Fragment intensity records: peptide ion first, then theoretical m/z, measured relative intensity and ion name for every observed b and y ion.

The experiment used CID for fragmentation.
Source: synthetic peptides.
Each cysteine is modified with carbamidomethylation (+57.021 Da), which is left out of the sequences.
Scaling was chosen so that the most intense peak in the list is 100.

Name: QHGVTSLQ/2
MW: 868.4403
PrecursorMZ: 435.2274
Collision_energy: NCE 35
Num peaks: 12
147.076 57 y1+
260.160 16 y2+
266.125 1 b2+
347.193 16 y3+
362.193 6 b7++
371.198 6 y7++
422.215 17 b4+
448.240 14 y4+
523.262 13 b5+
604.330 2 y6+
610.294 12 b6+
723.378 100 b7+

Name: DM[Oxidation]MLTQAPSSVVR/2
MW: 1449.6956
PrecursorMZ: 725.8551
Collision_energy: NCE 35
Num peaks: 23
263.070 6 b2+
274.187 8 y2+
373.256 3 y3+
394.110 22 b3+
460.288 3 y4+
507.194 22 b4+
547.320 3 y5+
594.824 4 y11++
608.242 15 b5+
644.373 100 y6+
668.342 1 y12++
715.410 46 y7+
736.300 7 b6+
807.338 51 b7+
843.468 25 y8+
904.390 1 b8+
944.516 42 y9+
991.422 2 b9+
1057.600 9 y10+
1078.454 3 b10+
1177.523 5 b11+
1188.641 7 y11+
1276.591 6 b12+

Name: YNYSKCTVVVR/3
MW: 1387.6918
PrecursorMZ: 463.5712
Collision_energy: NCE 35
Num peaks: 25
175.119 4 y1+
187.132 2 y3++
236.666 2 y4++
274.187 13 y2+
287.190 5 y5++
328.656 9 b5++
367.205 10 y6++
373.256 100 y3+
408.671 12 b6++
431.252 4 y7++
441.177 9 b3+
472.324 33 y4+
474.768 4 y8++
508.729 45 b8++
528.209 1 b4+
556.300 3 y9++
558.263 6 b9++
573.372 92 y5+
607.797 1 b10++
613.322 11 y10++
656.304 11 b5+
733.403 3 y6+
816.334 4 b6+
917.382 2 b7+
1016.451 1 b8+

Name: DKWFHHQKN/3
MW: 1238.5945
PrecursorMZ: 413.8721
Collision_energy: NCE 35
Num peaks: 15
133.061 3 y1+
244.129 18 b2+
263.640 8 y4++
332.170 3 y5++
357.672 7 b5++
389.214 3 y3+
405.704 14 y6++
426.201 4 b6++
490.230 10 b7++
498.744 100 y7++
526.273 7 y4+
554.278 16 b8++
562.791 2 y8++
577.277 19 b4+
714.336 4 b5+

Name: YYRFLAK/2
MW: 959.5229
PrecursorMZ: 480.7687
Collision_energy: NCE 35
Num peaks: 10
147.113 11 y1+
218.150 11 y2+
327.134 3 b2+
331.234 1 y3+
399.237 4 y6++
630.303 5 b4+
634.404 15 y5+
743.388 39 b5+
797.467 7 y6+
814.425 100 b6+